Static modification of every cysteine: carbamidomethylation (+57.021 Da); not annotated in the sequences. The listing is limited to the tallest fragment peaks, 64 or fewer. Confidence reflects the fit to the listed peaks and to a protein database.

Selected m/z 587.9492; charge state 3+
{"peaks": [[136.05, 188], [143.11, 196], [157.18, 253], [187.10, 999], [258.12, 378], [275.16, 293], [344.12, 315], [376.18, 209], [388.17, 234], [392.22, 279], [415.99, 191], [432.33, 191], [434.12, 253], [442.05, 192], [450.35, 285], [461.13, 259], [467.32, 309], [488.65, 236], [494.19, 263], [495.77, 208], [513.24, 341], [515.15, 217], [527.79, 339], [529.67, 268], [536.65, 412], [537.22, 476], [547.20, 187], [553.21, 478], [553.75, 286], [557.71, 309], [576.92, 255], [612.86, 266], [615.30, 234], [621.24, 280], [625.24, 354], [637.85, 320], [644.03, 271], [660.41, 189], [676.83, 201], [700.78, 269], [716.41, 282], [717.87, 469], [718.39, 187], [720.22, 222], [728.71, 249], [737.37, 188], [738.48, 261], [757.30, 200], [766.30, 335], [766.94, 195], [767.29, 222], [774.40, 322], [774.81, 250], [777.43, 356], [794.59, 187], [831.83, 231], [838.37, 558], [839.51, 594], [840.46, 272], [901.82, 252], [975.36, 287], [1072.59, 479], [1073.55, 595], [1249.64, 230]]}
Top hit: TLNCSNPHTLAYQSR (0.99)
Calculated mass: 1760.8264 Da | Bond coverage: 7 of 14 | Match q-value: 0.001 | Taxon: Trichodesmium erythraeum | Precursor neutral mass: 1760.826 Da
Labelled peaks:
* 136.05 = imm. Y
* 187.10 = a2+
* 461.13 = a4+
* 488.65 = y8++
* 513.24 = b9++
* 537.22 = y9++
* 553.21 = y4+
* 720.22 = y6-NH3+
* 737.37 = y6+
* 774.40 = y13++
* 794.59 = b14++
* 838.37 = y7+
* 975.36 = y8+
* 1072.59 = y9+

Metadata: The sample analysed here came from Trichodesmium erythraeum IMS101. Experimental condition: strain: IMS101. Proteolytic enzyme: trypsin. The instrument was Orbitrap Fusion. Fragment m/z values are accurate only to about 0.5.